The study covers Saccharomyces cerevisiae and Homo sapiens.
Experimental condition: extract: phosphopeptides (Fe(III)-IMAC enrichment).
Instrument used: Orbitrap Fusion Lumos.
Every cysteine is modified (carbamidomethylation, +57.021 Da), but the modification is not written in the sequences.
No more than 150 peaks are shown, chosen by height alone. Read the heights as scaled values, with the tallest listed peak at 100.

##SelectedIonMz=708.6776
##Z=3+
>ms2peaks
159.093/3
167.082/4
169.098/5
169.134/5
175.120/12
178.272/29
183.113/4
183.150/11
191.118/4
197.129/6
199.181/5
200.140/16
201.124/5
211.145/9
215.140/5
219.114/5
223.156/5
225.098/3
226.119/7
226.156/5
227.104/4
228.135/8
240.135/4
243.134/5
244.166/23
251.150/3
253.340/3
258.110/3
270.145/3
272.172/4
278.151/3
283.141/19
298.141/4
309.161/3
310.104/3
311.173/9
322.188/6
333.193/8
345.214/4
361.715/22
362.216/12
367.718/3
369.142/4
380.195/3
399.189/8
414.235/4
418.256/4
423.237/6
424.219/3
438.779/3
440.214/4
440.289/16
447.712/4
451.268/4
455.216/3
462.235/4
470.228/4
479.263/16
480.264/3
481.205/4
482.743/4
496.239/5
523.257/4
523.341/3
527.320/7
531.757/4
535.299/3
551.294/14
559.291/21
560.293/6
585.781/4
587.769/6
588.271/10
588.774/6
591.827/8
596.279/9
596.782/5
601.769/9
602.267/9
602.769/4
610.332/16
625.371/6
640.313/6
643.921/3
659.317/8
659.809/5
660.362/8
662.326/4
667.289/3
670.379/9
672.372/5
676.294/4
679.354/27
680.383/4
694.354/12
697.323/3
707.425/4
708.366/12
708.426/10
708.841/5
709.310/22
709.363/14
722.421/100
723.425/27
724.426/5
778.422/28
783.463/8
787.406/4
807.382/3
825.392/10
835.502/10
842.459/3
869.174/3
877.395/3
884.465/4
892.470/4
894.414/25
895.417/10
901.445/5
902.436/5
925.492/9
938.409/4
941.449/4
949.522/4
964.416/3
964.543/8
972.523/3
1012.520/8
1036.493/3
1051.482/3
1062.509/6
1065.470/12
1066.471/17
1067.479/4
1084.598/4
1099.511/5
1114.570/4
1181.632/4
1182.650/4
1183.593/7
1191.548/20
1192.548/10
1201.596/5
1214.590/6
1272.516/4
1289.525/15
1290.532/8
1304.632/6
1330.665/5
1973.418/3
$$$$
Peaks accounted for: 722.42 -> y7+, 723.43 -> y7+ isotope, 894.41 -> b8-H3PO4+, 244.17 -> y2+, 361.72 -> y7++, 1191.55 -> b11-H3PO4+, 283.14 -> int PGQ, 440.29 -> y4+, 200.14 -> a2+, 479.26 -> int PGQPV, 1289.53 -> b11+, 694.35 -> b6+, 362.22 -> y7++ isotope, 1192.55 -> b11-H3PO4+ isotope, 835.50 -> y8+, 825.39 -> b7+, 895.42 -> b8-H3PO4+ isotope, 596.28 -> b11-H3PO4++, 1290.53 -> b11+ isotope, 228.14 -> b2+, 964.54 -> y9+, 1304.63 -> b12-H3PO4+, 1062.51 -> b10-H3PO4+, 625.37 -> y6+, 596.78 -> b11-H3PO4++ isotope, 724.43 -> y7+ 2nd isotope, 496.24 -> b9-H3PO4++, 226.16 -> y2-H2O+, 447.71 -> b8-H3PO4++, 298.14 -> int PAE, 531.76 -> b10-H3PO4++, 418.26 -> y8++, 480.26 -> int PGQPV isotope, 380.20 -> int PGQP, 807.38 -> b7-H2O+
Suggested sequence: NLESHLMS[Phospho]PAEIPGQPVPK - firm
Mods: phosphorylation on S8
Bonds covered: 9 of 18
Precursor neutral mass: 2123.011 Da
Order taken from the database: N1-L2, E3-L6, S8-A10, G14-Q15, P16-V17, P18-K19